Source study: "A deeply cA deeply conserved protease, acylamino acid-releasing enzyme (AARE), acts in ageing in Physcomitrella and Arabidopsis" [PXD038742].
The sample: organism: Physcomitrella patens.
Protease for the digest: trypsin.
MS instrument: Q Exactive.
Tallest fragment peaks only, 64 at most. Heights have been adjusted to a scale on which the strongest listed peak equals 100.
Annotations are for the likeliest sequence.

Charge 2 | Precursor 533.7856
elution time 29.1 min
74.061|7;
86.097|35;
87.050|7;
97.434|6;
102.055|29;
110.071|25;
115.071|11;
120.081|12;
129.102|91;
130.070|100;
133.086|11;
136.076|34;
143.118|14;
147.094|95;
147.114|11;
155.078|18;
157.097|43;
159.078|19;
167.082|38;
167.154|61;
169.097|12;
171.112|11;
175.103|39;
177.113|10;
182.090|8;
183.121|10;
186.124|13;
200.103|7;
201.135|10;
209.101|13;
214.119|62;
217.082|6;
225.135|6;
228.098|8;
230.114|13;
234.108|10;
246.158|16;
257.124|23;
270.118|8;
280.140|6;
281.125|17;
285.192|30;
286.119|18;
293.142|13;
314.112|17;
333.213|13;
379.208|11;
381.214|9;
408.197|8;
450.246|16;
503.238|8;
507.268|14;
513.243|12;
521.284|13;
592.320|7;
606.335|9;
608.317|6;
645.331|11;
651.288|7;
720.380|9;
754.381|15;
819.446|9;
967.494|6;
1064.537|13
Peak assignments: 86.097 (imm L/I); 110.071 (imm H); 129.102 (a2); 157.097 (b2); 186.124 (a3); 214.119 (b3); 217.082 (y2-NH3); 230.114 (int. AAS); 234.108 (y2); 280.140 (int. HAA); 379.208 (int. GALH); 513.243 (y5); 608.317 (y6-H2O); 754.381 (y8); 967.494 (y11)
Possible peptides: {"VGGVGALHAASQ": "almost certain"}
Modified residues: none; Chemical formula: C45H75N15O15; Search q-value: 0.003; Peptide ends: one end was not made by the enzyme; Residues whose order the peaks leave open: G5-L7, H8-A10, S11-Q12